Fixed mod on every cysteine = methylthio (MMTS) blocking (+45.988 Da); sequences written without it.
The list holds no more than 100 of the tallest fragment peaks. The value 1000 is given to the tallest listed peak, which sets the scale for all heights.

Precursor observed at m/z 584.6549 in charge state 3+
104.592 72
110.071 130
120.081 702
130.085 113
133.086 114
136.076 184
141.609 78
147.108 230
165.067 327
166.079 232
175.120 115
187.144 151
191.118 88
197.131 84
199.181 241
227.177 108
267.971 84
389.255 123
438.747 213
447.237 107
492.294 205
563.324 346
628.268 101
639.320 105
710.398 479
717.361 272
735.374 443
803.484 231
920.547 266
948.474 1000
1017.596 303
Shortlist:
  KFLGDSSPPIFAFVAR | 90%
Mods: none; Mass error: +1.3 ppm; Precursor neutral mass: 1750.943 Da; Stretches of unproven order: K1-L3, G4-S7, P9-I10, F13-A15
Ion assignments: immonium F at 120.081 | y6 at 710.398 | b7 at 735.374 | y5 at 563.324 | y9 at 1017.596 | b7-H2O at 717.361 | y8 at 920.547 | y4 at 492.294 | b3 at 389.255 | y1 at 175.120

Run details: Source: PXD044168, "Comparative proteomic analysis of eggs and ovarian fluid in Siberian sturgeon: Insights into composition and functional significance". The analysed material came from Acipenser baerii. Peptides were generated by digestion with trypsin. Data were collected on Orbitrap Exploris 480.